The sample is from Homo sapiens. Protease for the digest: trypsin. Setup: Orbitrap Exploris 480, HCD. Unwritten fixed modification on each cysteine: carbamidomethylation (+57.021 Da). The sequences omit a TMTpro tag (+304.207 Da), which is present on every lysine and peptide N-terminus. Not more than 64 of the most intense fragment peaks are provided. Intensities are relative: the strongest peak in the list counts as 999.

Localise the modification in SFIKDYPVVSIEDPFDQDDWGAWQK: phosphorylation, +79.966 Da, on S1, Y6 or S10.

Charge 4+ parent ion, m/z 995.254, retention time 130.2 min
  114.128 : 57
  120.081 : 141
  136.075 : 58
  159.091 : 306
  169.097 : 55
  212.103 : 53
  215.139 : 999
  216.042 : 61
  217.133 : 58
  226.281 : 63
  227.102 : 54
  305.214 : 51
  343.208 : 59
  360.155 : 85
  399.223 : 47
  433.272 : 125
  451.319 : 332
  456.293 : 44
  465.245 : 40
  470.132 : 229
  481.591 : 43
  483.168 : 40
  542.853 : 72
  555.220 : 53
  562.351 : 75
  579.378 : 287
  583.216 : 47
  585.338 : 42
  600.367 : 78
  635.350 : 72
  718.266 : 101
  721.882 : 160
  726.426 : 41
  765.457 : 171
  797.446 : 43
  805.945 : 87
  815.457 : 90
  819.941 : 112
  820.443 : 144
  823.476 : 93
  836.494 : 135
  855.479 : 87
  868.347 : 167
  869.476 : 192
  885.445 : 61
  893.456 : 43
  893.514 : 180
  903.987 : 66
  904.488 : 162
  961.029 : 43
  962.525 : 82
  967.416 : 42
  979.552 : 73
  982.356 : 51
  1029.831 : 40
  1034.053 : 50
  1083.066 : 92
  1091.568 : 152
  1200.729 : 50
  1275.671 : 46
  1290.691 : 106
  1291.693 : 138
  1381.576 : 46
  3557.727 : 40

Looking at b6++ at 721.882, b8++ at 819.941 and b9++ at 869.476, the match is with Y6, not with S10. Ion evidence (b4++ at 542.853 and b5++ at 600.367) fits Y6, not S1. Modified at Y6: SFIKDY(ph)PVVSIEDPFDQDDWGAWQK.

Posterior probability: 99%
Fragment matches:
- F immonium, 120.081
- Y immonium, 136.075
- W immonium, 159.091
- Y(ph) immonium, 216.042
- cleaved tag, 305.214
- int DPF, 360.155
- y1+, 451.319
- b4++, 542.853
- y2-NH3+, 562.351
- y2+, 579.378
- b5++, 600.367
- int PFDQDD, 718.266
- b6++, 721.882
- y3+, 765.457
- b8++, 819.941
- b8++ iso1, 820.443
- y4+, 836.494
- b9++, 869.476
- y5+, 893.514
- b10-H2O++, 903.987
- b11-NH3++, 961.029
- b12++, 1034.053
- b13++, 1091.568